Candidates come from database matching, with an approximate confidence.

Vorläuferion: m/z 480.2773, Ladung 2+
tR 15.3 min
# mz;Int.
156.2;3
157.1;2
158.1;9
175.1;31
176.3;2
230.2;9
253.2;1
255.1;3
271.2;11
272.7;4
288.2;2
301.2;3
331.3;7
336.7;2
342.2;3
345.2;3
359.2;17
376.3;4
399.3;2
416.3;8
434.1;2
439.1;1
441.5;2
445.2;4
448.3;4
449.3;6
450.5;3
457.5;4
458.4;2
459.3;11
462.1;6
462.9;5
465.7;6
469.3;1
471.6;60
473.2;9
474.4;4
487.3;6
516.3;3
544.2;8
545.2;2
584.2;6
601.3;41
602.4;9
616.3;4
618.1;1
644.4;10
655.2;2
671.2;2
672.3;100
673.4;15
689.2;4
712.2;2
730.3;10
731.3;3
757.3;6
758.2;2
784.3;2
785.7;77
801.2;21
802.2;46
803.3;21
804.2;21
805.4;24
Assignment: (+229.16)-ENAGALR
Confidence in the match: firm
Calculated monoisotopic mass: 958.5399 Da
Error: +0.2 ppm
Share of listed intensity explained: 51%
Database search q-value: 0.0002
Protein: RNA-binding protein 14 (RBM14, Q96PK6)
Protein positions: 44-50
Organism: Homo sapiens
Measured neutral mass: 958.540 Da
Assignments: [(672.3, "b5"), (471.6, "p-H2O^2"), (601.3, "y6"), (175.1, "y1"), (359.2, "y3 or b1"), (673.4, "b5 13C"), (271.2, "y2-NH3"), (644.4, "a5"), (602.4, "y6 13C"), (158.1, "y1-NH3"), (473.2, "b2"), (416.3, "y4"), (544.2, "b3"), (331.3, "a1"), (487.3, "y5"), (445.2, "a2"), (474.4, "b2 13C"), (342.2, "y3-NH3"), (516.3, "a3"), (399.3, "y4-NH3"), (288.2, "y2"), (545.2, "b3 13C")]

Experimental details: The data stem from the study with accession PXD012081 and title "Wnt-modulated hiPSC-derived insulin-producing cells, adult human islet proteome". The sample was taken from Homo sapiens. Recorded for this sample: run type: fraction series; material: hiPSC-derived pancreatic endocrine cells and adult pancreatic islets (mixed in TMT pool); extract: basic pH reversed-phase peptide fraction. The enzyme used for digestion was trypsin. Instrument = Orbitrap Fusion; fragmentation = CID. Expect fragment mass errors of up to 0.5 m/z.